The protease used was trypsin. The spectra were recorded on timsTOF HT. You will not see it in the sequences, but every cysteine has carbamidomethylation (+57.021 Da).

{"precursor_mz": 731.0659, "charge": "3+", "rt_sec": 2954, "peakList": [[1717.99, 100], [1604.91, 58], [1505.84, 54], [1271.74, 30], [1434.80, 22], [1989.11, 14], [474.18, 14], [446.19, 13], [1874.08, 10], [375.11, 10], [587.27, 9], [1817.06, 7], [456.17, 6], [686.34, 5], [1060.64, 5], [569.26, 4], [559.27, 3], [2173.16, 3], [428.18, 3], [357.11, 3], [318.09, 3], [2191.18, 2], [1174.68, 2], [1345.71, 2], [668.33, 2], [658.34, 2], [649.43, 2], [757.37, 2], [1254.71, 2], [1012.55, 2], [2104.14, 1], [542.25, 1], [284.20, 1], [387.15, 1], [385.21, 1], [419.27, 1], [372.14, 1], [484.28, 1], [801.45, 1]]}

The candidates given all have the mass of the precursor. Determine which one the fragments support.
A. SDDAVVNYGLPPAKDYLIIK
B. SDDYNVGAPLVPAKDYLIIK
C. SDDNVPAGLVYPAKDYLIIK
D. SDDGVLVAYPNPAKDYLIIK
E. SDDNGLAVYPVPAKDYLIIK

D, peptide SDDGVLVAYPNPAKDYLIIK. How many b and y ions does each candidate match? 8 for A, 6 for B, 6 for C, 18 for D and 6 for E.

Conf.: 99%
Peaks accounted for:
  284.20 int. LVA
  318.09 b3
  357.11 b4-18
  375.11 b4
  385.21 int. DGVL
  387.15 int. DDGV
  446.19 a5
  456.17 b5-18
  474.18 b5
  559.27 a6
  569.26 b6-18
  587.27 b6
  649.43 y5
  658.34 a7
  668.33 b7-18
  686.34 b7
  757.37 b8
  1060.64 y9
  1174.68 y10
  1254.71 y11-17
  1271.74 y11
  1434.80 y12
  1505.84 y13
  1604.91 y14
  1717.99 y15
  1817.06 y16
  1874.08 y17
  1989.11 y18
  2104.14 y19
  2191.18 precursor